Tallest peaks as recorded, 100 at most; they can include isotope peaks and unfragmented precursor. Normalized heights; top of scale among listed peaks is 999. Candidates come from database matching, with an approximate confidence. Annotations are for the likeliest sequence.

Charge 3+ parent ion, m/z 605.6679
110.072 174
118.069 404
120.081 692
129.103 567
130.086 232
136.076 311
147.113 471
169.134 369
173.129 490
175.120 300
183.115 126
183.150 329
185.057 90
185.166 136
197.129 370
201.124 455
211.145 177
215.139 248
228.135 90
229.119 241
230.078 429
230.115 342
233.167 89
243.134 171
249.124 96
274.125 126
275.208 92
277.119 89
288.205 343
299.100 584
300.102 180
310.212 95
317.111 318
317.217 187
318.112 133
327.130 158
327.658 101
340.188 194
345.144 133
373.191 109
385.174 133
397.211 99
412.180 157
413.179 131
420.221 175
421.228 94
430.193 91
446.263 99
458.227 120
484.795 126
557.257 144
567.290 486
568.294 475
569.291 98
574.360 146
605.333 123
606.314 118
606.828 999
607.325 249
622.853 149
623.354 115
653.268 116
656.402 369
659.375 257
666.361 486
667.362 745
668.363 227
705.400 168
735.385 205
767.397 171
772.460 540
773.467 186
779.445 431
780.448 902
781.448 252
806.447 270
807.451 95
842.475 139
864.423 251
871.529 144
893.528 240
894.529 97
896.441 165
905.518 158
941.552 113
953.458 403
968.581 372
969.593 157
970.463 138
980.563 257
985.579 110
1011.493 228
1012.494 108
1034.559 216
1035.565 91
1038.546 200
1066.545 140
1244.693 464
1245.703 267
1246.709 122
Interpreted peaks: y(1) +K 147.113 | y(2) +K 275.208 | y(5) +GEL 574.360 | y(6) +M 705.400 | y(7) +T 806.447 | y(8) +V 905.518 | y(9) +E 1034.559 | y(11) +PI 1244.693 | y(11)²⁺ 622.853 | b(2) +ID 229.119 | b(4) +TQ 458.227 | y(1)-H2O 129.103 | y(1)-NH3 130.086 | a(2) 201.124 | y(11)²⁺ M+1 623.354 | y(7) M+1 807.451 | y(9) M+1 1035.565 | y(11) M+1 1245.703 | y(11) M+2 1246.709
Peptide call: IDTQLPIEVTMGELKK (prob. 0.99)
Mods: none
Molecular formula: C80H139N19O26S
Calculated monoisotopic mass: 1813.9859 Da
Mass error: -2.2 ppm
Bonds covered: 10 of 15
Precursor neutral mass: 1813.982 Da
Order not shown by the fragments: I1-D2, T3-Q4, P6-I7, G12-L14
Probable co-eluting peptide: DNSLLVFSTGR (2+), giving y(1) 175.120 | b(2) 230.078 | b(3) 317.111 | y(4) 420.221 | b(4) 430.193 | y(5) 567.290 | y(6) 666.361 | y(7) 779.445

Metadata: Protein digestion was performed with trypsin. Frag. method: HCD.